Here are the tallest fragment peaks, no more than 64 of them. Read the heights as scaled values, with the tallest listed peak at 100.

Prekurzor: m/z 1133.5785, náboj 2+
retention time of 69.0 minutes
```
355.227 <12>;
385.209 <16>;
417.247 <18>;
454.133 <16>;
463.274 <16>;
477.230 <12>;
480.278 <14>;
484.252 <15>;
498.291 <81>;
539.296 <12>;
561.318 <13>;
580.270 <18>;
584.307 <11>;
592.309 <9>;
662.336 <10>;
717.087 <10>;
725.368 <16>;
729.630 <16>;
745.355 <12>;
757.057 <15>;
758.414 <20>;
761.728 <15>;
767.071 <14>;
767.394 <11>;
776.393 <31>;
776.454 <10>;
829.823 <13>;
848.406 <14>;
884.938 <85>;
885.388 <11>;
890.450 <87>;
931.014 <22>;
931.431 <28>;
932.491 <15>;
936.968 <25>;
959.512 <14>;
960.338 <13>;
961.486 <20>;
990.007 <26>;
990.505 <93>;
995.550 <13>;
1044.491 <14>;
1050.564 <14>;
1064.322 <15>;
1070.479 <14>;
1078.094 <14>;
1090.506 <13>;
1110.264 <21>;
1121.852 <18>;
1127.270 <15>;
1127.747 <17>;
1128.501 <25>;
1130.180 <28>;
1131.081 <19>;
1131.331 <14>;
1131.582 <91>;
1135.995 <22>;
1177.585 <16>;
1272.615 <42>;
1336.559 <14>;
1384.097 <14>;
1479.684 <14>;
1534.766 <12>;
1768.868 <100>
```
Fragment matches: 385.209 b4+; 480.278 b5-H2O+; 498.291 b5+; 561.318 y4+; 884.938 y16++; 890.450 y8+; 961.486 y9+; 990.007 y18++; 995.550 b10+; 1534.766 b15+; 1768.868 y16+
Peptide call: SSLPIPTDAIFYAGTGNLLC(cam)R
How sure: 0.90
Other contenders: n/a
PTMs: carbamidomethylation on C20
Molecular formula: C101H160N26O31S
Theoretical neutral mass: 2265.1464 Da
Precursor mass error: -1.7 ppm
Explained intensity: 31%
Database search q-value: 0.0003

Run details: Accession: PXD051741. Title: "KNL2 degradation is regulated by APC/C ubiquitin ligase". Sampled organism(s): Arabidopsis thaliana. Sample details: extract: IgG bead affinity purification, in-gel tryptic digest. Digestion of the proteins employed trypsin. Spectrometer: maXis.